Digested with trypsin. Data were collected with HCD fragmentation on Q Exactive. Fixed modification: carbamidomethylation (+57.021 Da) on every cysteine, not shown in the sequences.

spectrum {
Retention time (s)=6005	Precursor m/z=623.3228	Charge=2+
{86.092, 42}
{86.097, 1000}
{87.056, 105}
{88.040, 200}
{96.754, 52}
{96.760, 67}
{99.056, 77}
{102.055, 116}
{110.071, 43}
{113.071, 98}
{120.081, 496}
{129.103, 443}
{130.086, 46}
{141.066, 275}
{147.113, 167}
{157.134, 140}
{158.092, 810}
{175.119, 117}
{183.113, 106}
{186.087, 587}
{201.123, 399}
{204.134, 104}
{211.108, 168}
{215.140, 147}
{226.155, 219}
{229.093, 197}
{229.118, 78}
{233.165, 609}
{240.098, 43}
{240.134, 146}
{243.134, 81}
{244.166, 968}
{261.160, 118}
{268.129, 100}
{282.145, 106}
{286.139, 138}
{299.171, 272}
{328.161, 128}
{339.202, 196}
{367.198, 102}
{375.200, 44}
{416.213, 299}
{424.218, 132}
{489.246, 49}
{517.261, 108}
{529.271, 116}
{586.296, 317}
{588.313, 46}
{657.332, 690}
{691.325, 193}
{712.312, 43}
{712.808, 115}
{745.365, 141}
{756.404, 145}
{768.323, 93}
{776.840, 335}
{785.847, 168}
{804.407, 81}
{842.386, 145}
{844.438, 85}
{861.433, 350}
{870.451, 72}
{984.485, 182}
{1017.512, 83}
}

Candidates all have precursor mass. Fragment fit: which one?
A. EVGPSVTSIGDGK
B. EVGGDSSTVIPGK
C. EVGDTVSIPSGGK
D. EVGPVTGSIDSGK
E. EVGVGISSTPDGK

Answer: E

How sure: 99%
Marked peaks: 86.097 = Imm-L/I, 88.040 = Imm-D, 102.055 = a1+, 129.103 = y1-H2O+, 130.086 = y1-NH3+, 147.113 = y1+, 201.123 = a2+, 204.134 = y2+, 211.108 = b2-H2O+, 229.118 = b2+, 268.129 = b3-H2O+, 286.139 = b3+, 367.198 = b4-H2O+, 416.213 = y4+, 424.218 = b5-H2O+, 517.261 = y5+, 691.325 = y7+, 804.407 = y8+, 861.433 = y9+, 1017.512 = y11+